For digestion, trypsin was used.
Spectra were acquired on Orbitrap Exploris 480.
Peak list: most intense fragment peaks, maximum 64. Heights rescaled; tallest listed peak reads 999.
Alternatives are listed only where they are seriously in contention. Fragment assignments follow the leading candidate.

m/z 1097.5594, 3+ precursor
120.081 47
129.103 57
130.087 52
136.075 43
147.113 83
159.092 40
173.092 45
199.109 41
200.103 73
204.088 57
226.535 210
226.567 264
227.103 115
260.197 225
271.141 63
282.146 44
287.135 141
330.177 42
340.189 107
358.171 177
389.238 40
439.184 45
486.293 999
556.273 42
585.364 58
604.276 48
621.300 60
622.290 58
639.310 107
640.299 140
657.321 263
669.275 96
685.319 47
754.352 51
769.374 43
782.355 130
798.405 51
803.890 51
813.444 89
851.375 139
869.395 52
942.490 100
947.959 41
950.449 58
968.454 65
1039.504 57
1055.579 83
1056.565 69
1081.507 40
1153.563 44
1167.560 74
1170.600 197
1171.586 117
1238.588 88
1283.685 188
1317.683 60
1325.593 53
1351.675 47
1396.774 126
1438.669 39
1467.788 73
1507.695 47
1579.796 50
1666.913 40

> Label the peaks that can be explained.
147.113 = y1 +K, 260.197 = y2 +L, 389.238 = y3 +E, 486.293 = y4 +P, 585.364 = y5 +V, 813.444 = y7 +NN, 942.490 = y8 +E, 1055.579 = y9 +L, 1170.600 = y10 +D, 1283.685 = y11 +I, 1396.774 = y12 +I, 1666.913 = y15 +AQA, 1317.683 = y24(2+), 173.092 = b2 +TA, 287.135 = b3 +N, 358.171 = b4 +A, 556.273 = b6 +PT, 657.321 = b7 +T, 1325.593 = b13, 1438.669 = b14 +I, 129.103 = y1-18, 130.087 = y1-17, 1153.563 = y10-17, 639.310 = b7-18, 640.299 = b7-17, 1507.695 = b15-18, 330.177 = a4, 199.109 = int. PT, 200.103 = int. AQ, 227.103 = int. PE, 271.141 = int. AQA, 340.189 = int. PEL, 439.184 = int. PPDE, 669.275 = int. PPDETE

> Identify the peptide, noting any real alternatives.
TANAPTTPPDETEISVAQAIIDLENNVPELK
Match confidence: almost certain, 99%
Other candidates: none in contention